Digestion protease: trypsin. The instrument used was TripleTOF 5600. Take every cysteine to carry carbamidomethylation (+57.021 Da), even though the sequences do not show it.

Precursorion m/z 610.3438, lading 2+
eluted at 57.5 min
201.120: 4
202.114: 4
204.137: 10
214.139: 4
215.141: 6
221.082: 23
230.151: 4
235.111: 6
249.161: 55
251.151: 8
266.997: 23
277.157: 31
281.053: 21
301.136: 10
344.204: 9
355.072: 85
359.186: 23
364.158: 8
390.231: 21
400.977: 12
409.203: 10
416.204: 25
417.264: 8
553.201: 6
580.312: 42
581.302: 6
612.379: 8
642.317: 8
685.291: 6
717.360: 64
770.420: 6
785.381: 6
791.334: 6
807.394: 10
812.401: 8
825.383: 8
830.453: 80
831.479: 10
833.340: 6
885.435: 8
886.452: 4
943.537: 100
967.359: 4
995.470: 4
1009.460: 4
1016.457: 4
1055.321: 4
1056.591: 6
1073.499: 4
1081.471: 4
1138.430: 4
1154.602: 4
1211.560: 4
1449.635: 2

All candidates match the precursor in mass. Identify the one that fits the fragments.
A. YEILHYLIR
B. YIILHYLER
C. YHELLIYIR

Best fit: B

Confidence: 90%
Explained peaks:
- 943.537: y_7
- 830.453: y_6
- 717.360: y_5
- 249.161: a_2
- 580.312: y_4
- 277.157: b_2
- 359.186: y_5++
- 390.231: b_3
- 251.151: LH internal